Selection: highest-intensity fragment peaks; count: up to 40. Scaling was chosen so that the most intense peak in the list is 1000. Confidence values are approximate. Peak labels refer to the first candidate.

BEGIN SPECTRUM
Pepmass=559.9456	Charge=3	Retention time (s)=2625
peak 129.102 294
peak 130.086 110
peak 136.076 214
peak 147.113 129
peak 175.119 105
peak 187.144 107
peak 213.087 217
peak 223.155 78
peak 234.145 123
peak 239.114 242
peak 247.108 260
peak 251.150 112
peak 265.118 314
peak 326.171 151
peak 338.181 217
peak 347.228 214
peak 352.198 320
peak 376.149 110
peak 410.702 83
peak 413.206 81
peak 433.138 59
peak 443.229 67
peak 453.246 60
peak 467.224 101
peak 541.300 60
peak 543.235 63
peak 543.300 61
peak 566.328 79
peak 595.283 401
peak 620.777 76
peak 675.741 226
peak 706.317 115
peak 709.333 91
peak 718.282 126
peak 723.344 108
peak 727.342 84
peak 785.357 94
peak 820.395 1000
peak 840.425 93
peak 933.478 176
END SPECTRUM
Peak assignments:
y1 +R: 175.119
y2 +Y: 338.181
y3 +E: 467.224
y5 +GA: 595.283
y6 +Q: 723.344
y7 +P: 820.395
y7++: 410.702
y8 +L: 933.478
y6-NH3: 706.317
b3-H2O: 376.149
b6-H2O: 727.342
b7-H2O: 840.425
a2: 265.118
int(HL-CO): 223.155
int(TH): 239.114
int(HL): 251.150
int(LTH): 352.198
int(TLTH): 453.246
imm Y: 136.076
Sequences that fit: {"EYTLTHLPQGAEYR": "99%"}
Monoisotopic mass: 1676.8158 Da | Mass error: -0.5 ppm | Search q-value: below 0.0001 | Source protein: Titin (Ttn, A2ASS6)

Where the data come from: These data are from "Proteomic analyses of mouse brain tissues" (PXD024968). The origin of the sample is Mus musculus. Protein digestion was performed with trypsin. Measured on Q Exactive HF (HCD).